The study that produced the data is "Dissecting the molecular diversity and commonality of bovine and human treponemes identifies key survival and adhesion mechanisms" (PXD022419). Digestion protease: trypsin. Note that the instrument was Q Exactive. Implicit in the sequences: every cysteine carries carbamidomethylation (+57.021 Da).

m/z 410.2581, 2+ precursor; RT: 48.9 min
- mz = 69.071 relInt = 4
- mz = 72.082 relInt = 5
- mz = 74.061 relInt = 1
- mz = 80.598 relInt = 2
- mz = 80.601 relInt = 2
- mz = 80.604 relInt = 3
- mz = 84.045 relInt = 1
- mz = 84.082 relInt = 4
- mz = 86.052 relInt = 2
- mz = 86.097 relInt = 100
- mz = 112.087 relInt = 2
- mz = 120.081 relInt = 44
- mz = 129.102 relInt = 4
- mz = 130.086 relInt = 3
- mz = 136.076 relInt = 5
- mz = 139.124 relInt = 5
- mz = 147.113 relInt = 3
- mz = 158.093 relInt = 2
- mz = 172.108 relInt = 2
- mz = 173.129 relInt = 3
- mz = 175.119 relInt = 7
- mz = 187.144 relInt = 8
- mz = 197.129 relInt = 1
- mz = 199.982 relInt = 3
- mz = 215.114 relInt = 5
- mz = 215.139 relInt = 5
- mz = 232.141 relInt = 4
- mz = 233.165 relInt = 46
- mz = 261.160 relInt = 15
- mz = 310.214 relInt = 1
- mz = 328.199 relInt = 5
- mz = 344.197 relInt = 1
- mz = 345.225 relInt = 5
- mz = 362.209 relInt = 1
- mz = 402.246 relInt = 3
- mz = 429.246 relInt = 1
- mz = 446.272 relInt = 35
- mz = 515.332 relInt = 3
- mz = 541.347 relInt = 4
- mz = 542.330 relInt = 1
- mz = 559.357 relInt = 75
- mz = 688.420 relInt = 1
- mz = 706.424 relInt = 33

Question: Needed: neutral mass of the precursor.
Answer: Neutral mass: 818.502 Da; formula: (m/z − 1.00728) × 2.

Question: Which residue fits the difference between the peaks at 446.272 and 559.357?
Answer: The spacing comes out at 113.085. That corresponds to leucine or isoleucine (L/I), residue mass 113.084.

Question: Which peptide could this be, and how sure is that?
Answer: IFITIGR
Chance of being right: 0.99

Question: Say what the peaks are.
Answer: {"86.097": "L/I immonium", "559.357": "y5", "233.165": "a2", "120.081": "F immonium", "446.272": "y4", "706.424": "y6", "261.160": "b2", "187.144": "int(IT-28)", "175.119": "y1", "328.199": "y3-17", "345.225": "y3", "215.139": "int(IT)", "215.114": "y2-17", "541.347": "y5-18", "232.141": "y2", "158.093": "y1-17", "112.087": "R-17 immonium", "688.420": "y6-18", "197.129": "int(IT-18)", "542.330": "y5-17", "429.246": "y4-17", "362.209": "int(FIT)", "344.197": "int(FIT-18)", "74.061": "T immonium"}